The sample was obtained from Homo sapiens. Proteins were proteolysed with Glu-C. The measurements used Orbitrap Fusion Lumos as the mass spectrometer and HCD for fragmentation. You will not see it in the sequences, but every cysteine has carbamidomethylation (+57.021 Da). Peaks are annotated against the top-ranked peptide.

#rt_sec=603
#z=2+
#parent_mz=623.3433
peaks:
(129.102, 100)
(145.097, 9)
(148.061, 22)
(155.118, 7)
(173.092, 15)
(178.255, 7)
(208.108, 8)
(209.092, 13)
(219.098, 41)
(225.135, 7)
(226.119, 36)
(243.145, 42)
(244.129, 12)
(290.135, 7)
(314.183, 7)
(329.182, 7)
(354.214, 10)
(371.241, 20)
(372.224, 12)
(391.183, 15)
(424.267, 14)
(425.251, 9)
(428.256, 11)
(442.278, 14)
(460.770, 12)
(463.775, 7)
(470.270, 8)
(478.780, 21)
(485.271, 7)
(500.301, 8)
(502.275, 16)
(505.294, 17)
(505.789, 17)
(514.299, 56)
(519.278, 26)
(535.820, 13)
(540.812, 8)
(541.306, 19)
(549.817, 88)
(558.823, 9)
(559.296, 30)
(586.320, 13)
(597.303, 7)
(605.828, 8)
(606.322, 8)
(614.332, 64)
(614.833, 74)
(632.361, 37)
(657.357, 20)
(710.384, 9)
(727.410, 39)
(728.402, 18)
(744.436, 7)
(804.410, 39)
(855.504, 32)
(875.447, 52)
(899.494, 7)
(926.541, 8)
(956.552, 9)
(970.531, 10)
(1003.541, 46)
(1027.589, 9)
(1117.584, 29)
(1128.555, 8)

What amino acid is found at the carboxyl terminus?
E (glutamate).

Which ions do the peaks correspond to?
148.061 [y1+]; 219.098 [y2+]; 290.135 [y3+]; 391.183 [y4+]; 519.278 [y5+]; 632.361 [y6+]; 804.410 [y8+]; 875.447 [y9+]; 1003.541 [y10+]; 502.275 [y10++]; 1117.584 [y11+]; 559.296 [y11++]; 243.145 [b2+]; 371.241 [b3+]; 442.278 [b4+]; 614.332 [b6+]; 727.410 [b7+]; 855.504 [b8+]; 428.256 [b8++]; 956.552 [b9+]; 478.780 [b9++]; 1027.589 [b10+]; 514.299 [b10++]; 549.817 [b11++]; 225.135 [b2-H2O+]; 226.119 [b2-NH3+]; 354.214 [b3-NH3+]; 424.267 [b4-H2O+]; 425.251 [b4-NH3+]; 597.303 [b6-NH3+]; 710.384 [b7-NH3+]; 470.270 [b9-NH3++]; 505.294 [b10-H2O++]; 505.789 [b10-NH3++]; 540.812 [b11-H2O++]; 541.306 [b11-NH3++]; 614.833 [precursor-NH3++]; 145.097 [int TA-CO]; 173.092 [int TA]; 244.129 [int TAA]; 314.183 [int NKA]; 372.224 [int KTAA]

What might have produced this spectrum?
KNKAGDIKTAAE
Probability: 0.99